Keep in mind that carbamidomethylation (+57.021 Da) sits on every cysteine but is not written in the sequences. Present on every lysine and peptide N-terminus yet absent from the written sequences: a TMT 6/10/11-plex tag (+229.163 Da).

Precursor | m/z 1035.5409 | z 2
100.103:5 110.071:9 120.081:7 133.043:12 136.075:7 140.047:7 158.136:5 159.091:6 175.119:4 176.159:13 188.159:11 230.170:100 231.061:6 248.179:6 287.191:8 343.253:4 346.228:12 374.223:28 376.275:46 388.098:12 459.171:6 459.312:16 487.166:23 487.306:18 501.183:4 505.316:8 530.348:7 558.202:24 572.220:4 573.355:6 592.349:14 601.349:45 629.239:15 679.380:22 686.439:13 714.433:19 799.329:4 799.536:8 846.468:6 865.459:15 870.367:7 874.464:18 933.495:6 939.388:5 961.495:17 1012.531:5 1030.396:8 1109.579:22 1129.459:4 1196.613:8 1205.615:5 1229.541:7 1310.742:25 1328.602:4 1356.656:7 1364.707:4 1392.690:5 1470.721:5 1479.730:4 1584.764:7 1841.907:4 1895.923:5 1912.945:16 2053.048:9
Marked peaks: 376.275 y(1) | 505.316 y(2) | 592.349 y(3) | 679.380 y(4) | 865.459 y(5) | 1012.531 y(6) | 1109.579 y(7) | 1196.613 y(8) | 287.191 b(1) | 374.223 b(2) | 487.306 b(3) | 601.349 b(4) | 714.433 b(5) | 874.464 b(6) | 961.495 b(7) | 1205.615 b(9) | 346.228 a(2) | 459.312 a(3) | 573.355 a(4) | 686.439 a(5) | 846.468 a(6) | 933.495 a(7) | 120.081 imm(F) | 133.043 imm(C(cam)) | 159.091 imm(W) | 230.170 intact tag
Peptide call: GSINICSPFWSSEK (99%)
Mods: only the fixed ones | Calculated mass: 2069.0658 Da | Precursor mass error: +0.7 ppm | Explained intensity: 60% | Bond coverage: 13 of 13 | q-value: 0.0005 | Protein: Trans-1,2-dihydrobenzene-1,2-diol dehydrogenase (NEMVEDRAFT_v1g172894, A7SPL2) | Position in protein: 252-265 | Taxon: Nematostella vectensis | Residues whose order the peaks leave open: none

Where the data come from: The sample comes from Nematostella vectensis. Conditions of this sample: material: decellularized mesoglea (extracellular matrix). Proteolysis was carried out with trypsin. Acquisition was done on Q Exactive.